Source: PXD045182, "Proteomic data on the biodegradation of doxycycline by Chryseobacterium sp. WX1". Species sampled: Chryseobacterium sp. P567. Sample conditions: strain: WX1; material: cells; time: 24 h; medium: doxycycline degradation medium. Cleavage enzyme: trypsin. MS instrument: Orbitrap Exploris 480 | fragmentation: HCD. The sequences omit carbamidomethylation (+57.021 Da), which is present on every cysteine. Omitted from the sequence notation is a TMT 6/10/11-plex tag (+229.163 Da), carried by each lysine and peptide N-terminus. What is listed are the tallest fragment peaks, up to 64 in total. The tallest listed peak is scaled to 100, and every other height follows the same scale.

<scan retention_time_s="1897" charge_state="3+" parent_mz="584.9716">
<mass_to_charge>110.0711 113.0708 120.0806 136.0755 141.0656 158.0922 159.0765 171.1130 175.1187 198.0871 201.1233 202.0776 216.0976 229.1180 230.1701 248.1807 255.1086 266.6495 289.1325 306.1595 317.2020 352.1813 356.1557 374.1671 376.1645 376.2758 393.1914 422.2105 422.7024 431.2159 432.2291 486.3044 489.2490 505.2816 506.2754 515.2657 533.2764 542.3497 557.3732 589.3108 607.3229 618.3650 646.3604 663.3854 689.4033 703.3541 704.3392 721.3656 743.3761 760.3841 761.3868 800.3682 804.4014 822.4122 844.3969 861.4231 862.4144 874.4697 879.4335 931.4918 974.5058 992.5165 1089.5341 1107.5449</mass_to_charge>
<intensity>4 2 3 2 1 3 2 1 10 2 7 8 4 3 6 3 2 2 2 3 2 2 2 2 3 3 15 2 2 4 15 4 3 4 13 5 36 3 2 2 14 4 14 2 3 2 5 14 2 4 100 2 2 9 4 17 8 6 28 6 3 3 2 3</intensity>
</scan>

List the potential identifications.
SDTLDIGTNTLSMR (99%)

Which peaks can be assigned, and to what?
int. GT-18 = 141.0656, y1-17 = 158.0922, int. GT = 159.0765, int. IG = 171.1130, y1 = 175.1187, int. TN-18 = 198.0871, int. LS = 201.1233, int. TN = 216.0976, int. LD = 229.1180, tag ion = 230.1701, y2-17 = 289.1325, y2 = 306.1595, b1 = 317.2020, y6-18^2+ = 352.1813, int. GTNT = 374.1671, y3-17 = 376.1645, y3 = 393.1914, y8-18^2+ = 431.2159, b2 = 432.2291, y4-17 = 489.2490, a3 = 505.2816, y4 = 506.2754, b3-18 = 515.2657, b3 = 533.2764, y5-18 = 589.3108, y5 = 607.3229, a4 = 618.3650, b4 = 646.3604, y6-18 = 703.3541, y6-17 = 704.3392, y6 = 721.3656, b5-18 = 743.3761, b5 = 761.3868, y7-18 = 804.4014, y7 = 822.4122, y8-18 = 861.4231, y8-17 = 862.4144, b6 = 874.4697, y8 = 879.4335, b7 = 931.4918, y9-18 = 974.5058, y9 = 992.5165, y10-18 = 1089.5341, y10 = 1107.5449